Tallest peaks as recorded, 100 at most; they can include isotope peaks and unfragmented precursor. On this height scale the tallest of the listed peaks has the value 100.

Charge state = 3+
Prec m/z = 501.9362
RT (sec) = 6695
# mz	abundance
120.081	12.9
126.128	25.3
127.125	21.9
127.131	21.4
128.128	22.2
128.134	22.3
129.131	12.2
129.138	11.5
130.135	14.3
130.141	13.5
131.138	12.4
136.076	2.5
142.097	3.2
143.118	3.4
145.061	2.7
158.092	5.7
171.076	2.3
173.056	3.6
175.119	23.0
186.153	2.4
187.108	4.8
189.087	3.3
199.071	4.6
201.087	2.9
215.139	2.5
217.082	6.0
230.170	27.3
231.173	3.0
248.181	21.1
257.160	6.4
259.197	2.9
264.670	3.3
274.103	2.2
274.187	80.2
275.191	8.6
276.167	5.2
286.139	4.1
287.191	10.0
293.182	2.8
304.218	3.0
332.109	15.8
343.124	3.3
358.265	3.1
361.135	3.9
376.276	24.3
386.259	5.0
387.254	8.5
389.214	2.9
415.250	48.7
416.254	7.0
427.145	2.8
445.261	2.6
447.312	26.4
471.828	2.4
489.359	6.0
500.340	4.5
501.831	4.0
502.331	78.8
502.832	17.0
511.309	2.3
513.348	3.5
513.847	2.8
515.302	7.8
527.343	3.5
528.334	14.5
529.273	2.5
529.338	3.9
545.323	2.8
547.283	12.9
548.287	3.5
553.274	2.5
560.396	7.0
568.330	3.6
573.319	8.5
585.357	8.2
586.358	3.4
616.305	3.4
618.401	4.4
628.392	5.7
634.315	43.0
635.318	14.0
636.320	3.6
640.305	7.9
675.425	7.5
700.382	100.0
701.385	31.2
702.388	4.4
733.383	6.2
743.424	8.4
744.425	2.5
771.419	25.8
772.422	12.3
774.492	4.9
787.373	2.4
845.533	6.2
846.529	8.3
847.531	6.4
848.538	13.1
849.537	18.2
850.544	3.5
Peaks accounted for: 175.119 y1, 274.187 y2, 389.214 y3, 547.283 y5, 634.315 y6, 733.383 y7, 287.191 b1, 415.250 b2, 528.334 b3, 585.357 b4, 700.382 b5, 771.419 b6, 158.092 y1-NH3, 257.160 y2-NH3, 529.273 y5-H2O, 616.305 y6-H2O, 511.309 b3-NH3, 568.330 b4-NH3, 259.197 a1, 387.254 a2, 743.424 a6, 145.061 int. SG, 173.056 int. GD, 187.108 int. VS, 189.087 int. TD-CO, 199.071 int. TD-H2O, 217.082 int. TD, 274.103 int. GTD, 286.139 int. LGD, 361.135 int. SGTD, 230.170 intact tag, 126.128 reporter, 127.125 reporter, 127.131 reporter, 128.128 reporter, 128.134 reporter, 129.131 reporter, 129.138 reporter, 130.135 reporter, 130.141 reporter, 131.138 reporter, 231.173 intact tag M+1, 275.191 y2 M+1, 416.254 b2 M+1, 529.338 b3 M+1, 548.287 y5 M+1, 586.358 b4 M+1, 635.318 y6 M+1, 636.320 y6 M+2, 701.385 b5 M+1, 702.388 b5 M+2, 744.425 a6 M+1, 772.422 b6 M+1
Putative peptide: (+229.16)-GQLGDAVSGTDVR
P(correct): 99%
Competing matches: none
Mods: a TMT 6/10/11-plex tag on the N-terminus
Formula: C59[13C]4H107N18[15N]O23
Calculated mass: 1502.7892 Da
Precursor mass error: -1.6 ppm
Backbone bonds with an ion: 11 of 12
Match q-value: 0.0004
Protein: LIM and calponin homology domains-containing protein 1 (LIMCH1, Q9UPQ0)
Residues: 1047-1059
Precursor neutral mass: 1502.787 Da

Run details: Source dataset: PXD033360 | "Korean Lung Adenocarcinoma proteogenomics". The sample material stems from Homo sapiens. Conditions of this sample: material: lung tissue; clinical group: never-smoker lung adenocarcinoma without EGFR or ALK alteration; extract: tryptic peptides, high-pH reversed-phase fraction, global proteome; fraction: 24. The proteins underwent trypsin digestion. Mass spectrometer: Q Exactive. Fragmentation method: HCD.